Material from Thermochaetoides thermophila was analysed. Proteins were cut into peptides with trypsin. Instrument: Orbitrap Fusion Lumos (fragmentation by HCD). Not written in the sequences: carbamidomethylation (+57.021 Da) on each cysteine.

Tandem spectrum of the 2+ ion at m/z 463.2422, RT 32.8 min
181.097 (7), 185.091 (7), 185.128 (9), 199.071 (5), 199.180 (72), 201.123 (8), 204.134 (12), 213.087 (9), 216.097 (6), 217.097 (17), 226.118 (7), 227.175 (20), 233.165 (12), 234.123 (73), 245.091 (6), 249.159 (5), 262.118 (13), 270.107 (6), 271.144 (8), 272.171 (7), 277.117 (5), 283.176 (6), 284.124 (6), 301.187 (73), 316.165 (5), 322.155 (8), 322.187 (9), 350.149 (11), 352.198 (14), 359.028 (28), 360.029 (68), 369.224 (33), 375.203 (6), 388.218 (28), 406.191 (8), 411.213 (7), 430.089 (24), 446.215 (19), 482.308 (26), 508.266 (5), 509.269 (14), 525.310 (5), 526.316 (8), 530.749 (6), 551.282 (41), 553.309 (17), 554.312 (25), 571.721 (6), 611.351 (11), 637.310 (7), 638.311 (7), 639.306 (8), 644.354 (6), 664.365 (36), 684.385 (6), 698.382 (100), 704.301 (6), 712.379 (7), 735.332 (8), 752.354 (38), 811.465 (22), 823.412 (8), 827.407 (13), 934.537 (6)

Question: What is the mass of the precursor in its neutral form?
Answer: Taking the proton mass 1.00728 off the m/z and then multiplying by 2 gives 924.470 Da.

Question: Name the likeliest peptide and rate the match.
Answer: NFLYSPGK, 99%

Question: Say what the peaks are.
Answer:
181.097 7 n/a
185.091 7 n/a
185.128 9 n/a
199.071 5 n/a
199.180 72 n/a
201.123 8 n/a
204.134 12 y_2
213.087 9 n/a
216.097 6 n/a
217.097 17 n/a
226.118 7 n/a
227.175 20 n/a
233.165 12 n/a
234.123 73 a_2
245.091 6 b_2-NH3
249.159 5 n/a
262.118 13 b_2
270.107 6 n/a
271.144 8 n/a
272.171 7 n/a
277.117 5 n/a
283.176 6 y_3-H2O
284.124 6 n/a
301.187 73 y_3
316.165 5 n/a
322.155 8 n/a
322.187 9 n/a
350.149 11 n/a
352.198 14 n/a
359.028 28 n/a
360.029 68 n/a
369.224 33 n/a
375.203 6 b_3
388.218 28 y_4
406.191 8 n/a
411.213 7 n/a
430.089 24 n/a
446.215 19 n/a
482.308 26 n/a
508.266 5 n/a
509.269 14 n/a
525.310 5 n/a
526.316 8 n/a
530.749 6 n/a
551.282 41 y_5
553.309 17 n/a
554.312 25 n/a
571.721 6 n/a
611.351 11 n/a
637.310 7 n/a
638.311 7 n/a
639.306 8 n/a
644.354 6 n/a
664.365 36 y_6
684.385 6 n/a
698.382 100 n/a
704.301 6 n/a
712.379 7 n/a
735.332 8 n/a
752.354 38 n/a
811.465 22 n/a
823.412 8 n/a
827.407 13 n/a
934.537 6 n/a

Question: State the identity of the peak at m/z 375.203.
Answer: m/z 375.203: b_3, the first 3 residues (NFL), charge 1+.

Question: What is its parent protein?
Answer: NADH dehydrogenase [ubiquinone] iron-sulfur protein 4, mitochondrial (CTHT_0039340, G0S3Y7, Chaetomium thermophilum), residues 196 to 203.

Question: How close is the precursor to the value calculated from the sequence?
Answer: theoretical_mz=463.2425; error=-0.7 ppm.